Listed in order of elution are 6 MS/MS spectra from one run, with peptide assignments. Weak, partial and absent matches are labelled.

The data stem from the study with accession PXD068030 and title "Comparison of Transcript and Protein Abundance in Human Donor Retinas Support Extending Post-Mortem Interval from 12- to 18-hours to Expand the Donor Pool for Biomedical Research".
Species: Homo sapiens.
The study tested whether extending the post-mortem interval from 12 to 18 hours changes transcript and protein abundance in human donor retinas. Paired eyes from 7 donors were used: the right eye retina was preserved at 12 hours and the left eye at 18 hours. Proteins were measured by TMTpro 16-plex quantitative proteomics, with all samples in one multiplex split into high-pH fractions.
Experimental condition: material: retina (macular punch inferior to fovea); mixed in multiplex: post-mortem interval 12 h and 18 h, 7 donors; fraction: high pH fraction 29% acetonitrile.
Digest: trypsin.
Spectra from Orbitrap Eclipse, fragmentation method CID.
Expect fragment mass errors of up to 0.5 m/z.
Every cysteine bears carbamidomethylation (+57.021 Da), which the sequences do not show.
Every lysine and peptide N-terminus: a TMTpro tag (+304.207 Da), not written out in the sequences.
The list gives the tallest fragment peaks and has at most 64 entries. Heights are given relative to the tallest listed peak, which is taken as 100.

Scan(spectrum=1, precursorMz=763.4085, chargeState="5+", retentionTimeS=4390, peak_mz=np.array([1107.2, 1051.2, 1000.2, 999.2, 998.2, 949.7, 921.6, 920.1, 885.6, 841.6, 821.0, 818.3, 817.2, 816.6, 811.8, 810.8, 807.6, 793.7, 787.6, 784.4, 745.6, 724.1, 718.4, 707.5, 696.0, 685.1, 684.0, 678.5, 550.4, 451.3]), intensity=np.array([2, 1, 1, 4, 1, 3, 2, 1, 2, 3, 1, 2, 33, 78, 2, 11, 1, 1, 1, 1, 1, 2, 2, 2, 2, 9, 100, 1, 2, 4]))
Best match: LATDKNDPHLCDFIETHYLNEQVK, 0.90
Peak labels: {"y1": 451.3, "y2": 550.4, "b7 2+": 684.0, "y17-H2O 3+ or y17-NH3 3+": 810.8, "y17 3+": 816.6, "y15 2+": 1107.2}

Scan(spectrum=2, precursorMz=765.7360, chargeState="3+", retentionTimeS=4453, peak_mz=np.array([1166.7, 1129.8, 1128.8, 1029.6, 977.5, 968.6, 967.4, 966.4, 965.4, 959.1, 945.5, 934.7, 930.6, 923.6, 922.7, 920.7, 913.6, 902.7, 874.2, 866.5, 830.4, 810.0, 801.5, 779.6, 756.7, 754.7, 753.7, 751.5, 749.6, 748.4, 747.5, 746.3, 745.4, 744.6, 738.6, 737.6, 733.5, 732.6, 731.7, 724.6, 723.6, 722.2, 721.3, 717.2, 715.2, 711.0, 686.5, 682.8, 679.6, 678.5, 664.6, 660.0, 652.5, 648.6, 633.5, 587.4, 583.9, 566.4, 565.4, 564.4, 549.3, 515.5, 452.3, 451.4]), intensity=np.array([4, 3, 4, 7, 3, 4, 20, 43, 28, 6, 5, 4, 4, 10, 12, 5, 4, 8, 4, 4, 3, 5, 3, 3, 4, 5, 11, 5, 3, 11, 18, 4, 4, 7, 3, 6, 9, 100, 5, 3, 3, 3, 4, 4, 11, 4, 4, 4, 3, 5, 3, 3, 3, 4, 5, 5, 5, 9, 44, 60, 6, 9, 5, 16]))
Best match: MLVSGQGPVMENAQGLGFR, 0.50; or something else, 0.50
Peak labels: {"b3": 648.6, "y12 2+": 660.0, "b6": 920.7, "y18 2+": 930.6, "b7": 977.5}

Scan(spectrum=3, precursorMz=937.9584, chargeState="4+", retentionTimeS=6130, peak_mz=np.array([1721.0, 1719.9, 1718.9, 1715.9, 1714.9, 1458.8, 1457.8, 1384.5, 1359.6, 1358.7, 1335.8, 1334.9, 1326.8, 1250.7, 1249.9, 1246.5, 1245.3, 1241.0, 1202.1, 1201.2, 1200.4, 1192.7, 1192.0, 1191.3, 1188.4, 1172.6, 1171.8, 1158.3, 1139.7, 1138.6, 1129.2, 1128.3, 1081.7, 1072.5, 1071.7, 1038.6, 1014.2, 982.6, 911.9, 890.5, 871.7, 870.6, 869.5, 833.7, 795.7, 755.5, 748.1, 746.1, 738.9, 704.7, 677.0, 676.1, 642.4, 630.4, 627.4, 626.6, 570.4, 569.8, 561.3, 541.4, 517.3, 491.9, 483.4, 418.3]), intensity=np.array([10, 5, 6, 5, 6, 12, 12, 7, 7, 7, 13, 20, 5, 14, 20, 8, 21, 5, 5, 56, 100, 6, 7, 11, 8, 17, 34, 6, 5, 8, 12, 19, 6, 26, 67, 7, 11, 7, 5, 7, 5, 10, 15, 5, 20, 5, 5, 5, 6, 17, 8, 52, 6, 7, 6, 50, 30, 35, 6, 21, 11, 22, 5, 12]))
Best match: SSYLNIVGLVGSIDNDFCGTDM[+15.9949]TIGTDSALHR, 0.90
Peak labels: {"b6 2+": 491.9, "b7 2+": 541.4, "b8 2+": 569.8, "b9 2+": 626.6, "b3": 642.4, "b10 2+ or y18 3+": 676.1, "b11 2+": 704.7, "y14 2+": 746.1, "b4": 755.5, "y23 3+": 833.7, "b5": 869.5, "b5 iso1": 870.6, "b6": 982.6, "y18 2+": 1014.2, "y19 2+": 1071.7, "b7": 1081.7, "y20 2+": 1128.3, "b8": 1138.6, "b8 iso1": 1139.7, "y21 2+": 1171.8, "y22-H2O 2+": 1191.3, "y22 2+ or b20-H2O 2+": 1200.4, "y23 2+": 1249.9, "y25 2+": 1334.9}

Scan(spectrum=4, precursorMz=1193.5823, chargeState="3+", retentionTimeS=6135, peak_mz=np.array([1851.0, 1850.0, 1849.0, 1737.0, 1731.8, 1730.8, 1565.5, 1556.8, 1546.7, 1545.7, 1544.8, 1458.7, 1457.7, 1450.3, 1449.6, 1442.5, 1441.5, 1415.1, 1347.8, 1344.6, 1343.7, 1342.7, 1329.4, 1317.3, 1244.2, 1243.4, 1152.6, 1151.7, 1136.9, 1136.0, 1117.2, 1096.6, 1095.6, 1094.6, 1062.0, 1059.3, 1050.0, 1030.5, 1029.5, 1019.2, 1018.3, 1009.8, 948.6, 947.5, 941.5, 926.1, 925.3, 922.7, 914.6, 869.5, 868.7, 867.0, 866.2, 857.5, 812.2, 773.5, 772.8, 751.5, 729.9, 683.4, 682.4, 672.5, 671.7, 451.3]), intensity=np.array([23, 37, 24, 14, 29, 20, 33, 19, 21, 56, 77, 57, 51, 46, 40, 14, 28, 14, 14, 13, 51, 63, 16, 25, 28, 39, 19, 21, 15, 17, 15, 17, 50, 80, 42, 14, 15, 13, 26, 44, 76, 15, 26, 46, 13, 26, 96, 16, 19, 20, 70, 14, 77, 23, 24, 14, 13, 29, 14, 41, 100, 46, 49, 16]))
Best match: FTEPPAFGPVCDLLWSDPSEDYGNEK, 0.99
Peak labels: {"y1": 451.3, "b3": 682.4, "b3 iso1": 683.4, "y4": 751.5, "y12 2+": 866.2, "b13 2+": 868.7, "y5": 914.6, "y13 2+": 922.7, "b14 2+": 925.3, "b6": 947.5, "b6 iso1": 948.6, "b15 2+": 1018.3, "y6": 1029.5, "y6 iso1": 1030.5, "b16 2+": 1062.0, "b7": 1094.6, "b7 iso1": 1095.6, "b8": 1151.7, "b8 iso1": 1152.6, "y19 2+": 1243.4, "y9": 1342.7, "y9 iso1": 1343.7, "b10": 1347.8, "b22 2+": 1415.1, "y23 2+": 1449.6, "y10": 1457.7, "y10 iso1": 1458.7, "y11": 1544.8, "y11 iso1": 1545.7, "y12": 1730.8, "b14": 1849.0}

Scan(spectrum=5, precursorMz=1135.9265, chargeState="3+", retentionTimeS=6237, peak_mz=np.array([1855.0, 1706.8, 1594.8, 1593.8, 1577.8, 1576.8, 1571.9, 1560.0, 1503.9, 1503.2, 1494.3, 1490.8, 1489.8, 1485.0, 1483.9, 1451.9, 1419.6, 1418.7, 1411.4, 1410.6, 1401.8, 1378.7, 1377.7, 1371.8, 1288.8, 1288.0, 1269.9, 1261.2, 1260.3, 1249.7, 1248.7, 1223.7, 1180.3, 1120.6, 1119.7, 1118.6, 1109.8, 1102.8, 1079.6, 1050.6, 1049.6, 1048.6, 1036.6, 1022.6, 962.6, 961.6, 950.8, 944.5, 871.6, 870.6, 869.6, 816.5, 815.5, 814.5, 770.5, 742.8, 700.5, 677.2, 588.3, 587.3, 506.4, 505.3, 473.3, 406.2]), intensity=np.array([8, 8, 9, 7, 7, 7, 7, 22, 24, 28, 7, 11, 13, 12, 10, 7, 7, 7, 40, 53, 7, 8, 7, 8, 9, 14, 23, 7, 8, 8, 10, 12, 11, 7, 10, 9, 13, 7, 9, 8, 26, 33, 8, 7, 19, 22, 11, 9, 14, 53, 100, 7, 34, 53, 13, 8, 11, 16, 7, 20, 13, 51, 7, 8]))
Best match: TVPPAVPGVTFLSGGQSEEEASFNLNAINR, 0.99
Peak labels: {"b1": 406.2, "y4": 473.3, "b2": 505.3, "b2 iso1": 506.4, "y5": 587.3, "y5 iso1": 588.3, "y6": 700.5, "b5": 770.5, "y7": 814.5, "y7 iso1": 815.5, "b6": 869.6, "b6 iso1": 870.6, "y8-NH3": 944.5, "b17 2+": 950.8, "y8": 961.6, "y9": 1048.6, "y9 iso1": 1049.6, "b19 2+": 1079.6, "y10": 1119.7, "y10 iso1": 1120.6, "y11": 1248.7, "y11 iso1": 1249.7, "y24-H2O 2+": 1260.3, "y12": 1377.7, "b25 2+": 1410.6, "b12": 1483.9, "y13-NH3": 1489.8, "y13-NH3 iso1": 1490.8, "b27 2+": 1503.2, "y14-NH3": 1576.8, "y14-NH3 iso1": 1577.8, "y14": 1593.8}

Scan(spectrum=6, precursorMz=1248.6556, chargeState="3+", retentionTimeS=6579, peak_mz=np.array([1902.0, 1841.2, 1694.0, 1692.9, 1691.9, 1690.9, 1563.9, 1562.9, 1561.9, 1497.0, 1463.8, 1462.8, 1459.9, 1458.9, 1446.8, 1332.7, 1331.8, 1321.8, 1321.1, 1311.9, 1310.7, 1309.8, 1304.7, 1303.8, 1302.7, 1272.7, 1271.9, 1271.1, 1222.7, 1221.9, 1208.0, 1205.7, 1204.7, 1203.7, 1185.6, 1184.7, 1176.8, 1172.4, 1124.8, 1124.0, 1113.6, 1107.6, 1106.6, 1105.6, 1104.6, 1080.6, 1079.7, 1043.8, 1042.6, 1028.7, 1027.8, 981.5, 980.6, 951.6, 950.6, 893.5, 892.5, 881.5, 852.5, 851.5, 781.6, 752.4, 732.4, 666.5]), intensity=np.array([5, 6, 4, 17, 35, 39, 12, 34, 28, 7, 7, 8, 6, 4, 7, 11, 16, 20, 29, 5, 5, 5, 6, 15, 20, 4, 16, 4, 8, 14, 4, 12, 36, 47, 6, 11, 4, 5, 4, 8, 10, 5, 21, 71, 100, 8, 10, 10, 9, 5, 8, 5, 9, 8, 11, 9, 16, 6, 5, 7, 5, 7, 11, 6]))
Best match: ALQDPNVAAFMVEPIQGEAGVVVPDPGYLMGVR, 0.90
Peak labels: {"y8": 892.5, "y8 iso1": 893.5, "y20 2+": 1027.8, "b7": 1042.6, "b17 2+": 1043.8, "y10": 1104.6, "y10 iso1": 1105.6, "b8": 1113.6, "b20 2+": 1172.4, "b9": 1184.7, "y11": 1203.7, "y11 iso1": 1204.7, "b21 2+": 1221.9, "y12": 1302.7, "y12 iso1": 1303.8, "b23-H2O 2+": 1311.9, "b23 2+": 1321.1, "b10": 1331.8, "b10 iso1": 1332.7, "y14": 1458.9, "b11": 1462.8, "b11 iso1": 1463.8, "b12": 1561.9, "b12 iso1": 1562.9, "b13": 1690.9, "b13 iso1": 1691.9}